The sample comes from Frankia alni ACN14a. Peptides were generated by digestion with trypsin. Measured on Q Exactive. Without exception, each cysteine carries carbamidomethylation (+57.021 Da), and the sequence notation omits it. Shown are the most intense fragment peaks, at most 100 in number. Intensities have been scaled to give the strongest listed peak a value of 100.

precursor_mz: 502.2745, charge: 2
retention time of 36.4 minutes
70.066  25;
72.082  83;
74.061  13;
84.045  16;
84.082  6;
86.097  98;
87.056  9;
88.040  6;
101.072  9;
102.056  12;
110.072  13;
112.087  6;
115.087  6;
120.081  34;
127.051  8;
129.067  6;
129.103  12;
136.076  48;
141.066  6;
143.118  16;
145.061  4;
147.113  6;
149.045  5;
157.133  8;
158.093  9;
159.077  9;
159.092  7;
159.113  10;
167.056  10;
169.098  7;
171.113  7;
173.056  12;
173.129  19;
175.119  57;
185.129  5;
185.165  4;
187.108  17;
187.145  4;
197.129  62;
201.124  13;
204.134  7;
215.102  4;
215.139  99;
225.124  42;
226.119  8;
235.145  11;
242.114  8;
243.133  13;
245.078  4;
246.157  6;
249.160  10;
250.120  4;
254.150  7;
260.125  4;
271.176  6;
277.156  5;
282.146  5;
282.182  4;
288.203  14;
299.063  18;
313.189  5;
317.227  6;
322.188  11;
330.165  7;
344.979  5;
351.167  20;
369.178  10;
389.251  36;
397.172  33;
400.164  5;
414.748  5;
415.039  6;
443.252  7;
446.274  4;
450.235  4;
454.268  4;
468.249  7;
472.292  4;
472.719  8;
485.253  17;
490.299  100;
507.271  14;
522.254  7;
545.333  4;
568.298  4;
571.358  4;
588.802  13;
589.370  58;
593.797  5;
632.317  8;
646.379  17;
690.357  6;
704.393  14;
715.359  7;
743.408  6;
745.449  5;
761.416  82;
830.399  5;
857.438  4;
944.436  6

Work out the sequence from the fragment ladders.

At charge 2+, a precursor m/z of 502.2745 gives a neutral mass of 1002.534 Da.

From the C-terminus, the y series, with water plus one proton (19.018) as its origin:
y1 175.119: +156.101 = R
y2 288.203: +113.084 = L/I
y3 389.251: +101.048 = T
y4 490.299: +101.048 = T
y5 589.370: +99.071 = V
y6 704.393: +115.023 = D
y7 761.416: +57.023 = G
Gap from the last y ion to MH+: 242.13 = possibly E + L/I, or K + N (order not shown)

What the steps support is <gap 242.13>GDVTTLR; they leave the rest open. Mass does not tell L from I, so L stands for either.

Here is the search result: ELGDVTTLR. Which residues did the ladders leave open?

EL weighs 242.127, for the gap of 242.13.
Total: 1002.535 Da calculated, 1002.534 Da from the precursor.

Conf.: confident
Fragment matches: [(175.119, "y1 +R"), (288.203, "y2 +L"), (389.251, "y3 +T"), (490.299, "y4 +T"), (589.370, "y5 +V"), (704.393, "y6 +D"), (761.416, "y7 +G"), (243.133, "b2 +EL"), (158.093, "y1-NH3"), (271.176, "y2-NH3"), (472.292, "y4-H2O"), (571.358, "y5-H2O"), (743.408, "y7-H2O"), (225.124, "b2-H2O"), (282.146, "b3-H2O"), (397.172, "b4-H2O"), (102.056, "a1"), (215.139, "a2"), (143.118, "internal LG-CO"), (145.061, "internal GD-CO"), (171.113, "internal LG"), (173.056, "internal GD"), (173.129, "internal VT-CO"), (187.108, "internal DV-CO"), (201.124, "internal VT"), (215.102, "internal DV"), (72.082, "immonium V"), (74.061, "immonium T"), (84.045, "immonium E-H2O"), (86.097, "immonium L/I"), (88.040, "immonium D"), (112.087, "immonium R-NH3")]
Likely also present: TGTVTLDIGK, charge 2, m/z 502.78; its peaks: y1 147.113, b2 159.077, y2 204.134, b3 260.125, y5 545.333, y6 646.379, y7 745.449